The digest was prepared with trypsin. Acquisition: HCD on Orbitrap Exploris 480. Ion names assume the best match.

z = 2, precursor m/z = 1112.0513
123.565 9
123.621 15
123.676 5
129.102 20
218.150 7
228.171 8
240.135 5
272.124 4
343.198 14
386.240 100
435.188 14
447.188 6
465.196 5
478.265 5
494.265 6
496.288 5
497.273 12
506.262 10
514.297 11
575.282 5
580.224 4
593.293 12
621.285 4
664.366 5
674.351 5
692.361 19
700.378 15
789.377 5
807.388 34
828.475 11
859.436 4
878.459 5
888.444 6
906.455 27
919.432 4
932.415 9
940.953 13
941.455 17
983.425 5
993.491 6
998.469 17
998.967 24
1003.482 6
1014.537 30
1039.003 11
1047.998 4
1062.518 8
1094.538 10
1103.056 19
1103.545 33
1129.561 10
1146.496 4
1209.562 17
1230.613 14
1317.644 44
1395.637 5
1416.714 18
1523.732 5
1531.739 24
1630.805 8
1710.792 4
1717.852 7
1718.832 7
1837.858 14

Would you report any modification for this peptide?
No modification to report.

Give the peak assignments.
- y2 +AK, 218.150
- y4 +PA, 386.240
- y5 +Q, 514.297
- y6 +W, 700.378
- y7 +K, 828.475
- y9 +GE, 1014.537
- y10 +D, 1129.561
- y11 +T, 1230.613
- y12 +S, 1317.644
- y13 +V, 1416.714
- y14 +D, 1531.739
- y15 +V, 1630.805
- y16 +S, 1717.852
- y17++ +Y, 940.953
- y18++ +D, 998.469
- y19++ +K, 1062.518
- b2 +VK, 228.171
- b3 +D, 343.198
- b4 +Y, 506.262
- b5 +S, 593.293
- b6 +V, 692.361
- b7 +D, 807.388
- b8 +V, 906.455
- b9 +S, 993.491
- b10 +T, 1094.538
- b11 +D, 1209.562
- b13 +GE, 1395.637
- b14 +K, 1523.732
- b16 +WQ, 1837.858
- b16++, 919.432
- b18++ +PA, 1003.482
- b19++ +A, 1039.003
- y1-H2O, 129.102
- y5-NH3, 497.273
- b5-H2O, 575.282
- b6-H2O, 674.351
- b7-H2O, 789.377
- b8-H2O, 888.444
- a4, 478.265
- a6, 664.366
- a8, 878.459
- prec-H2O++, 1103.056
- prec-NH3++, 1103.545
- internal PAA, 240.135
- internal DYSV, 465.196
- y17++ isotope, 941.455
- y18++ isotope, 998.967

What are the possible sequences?
#1 VKDYSVDVSTDGEKWQPAAK	0.99

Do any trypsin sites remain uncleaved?
Missed sites: 2, after K2 and K14.

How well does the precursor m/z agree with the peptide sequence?
The calculated m/z equals 1112.0500; accordingly, the error equals +1.1 ppm.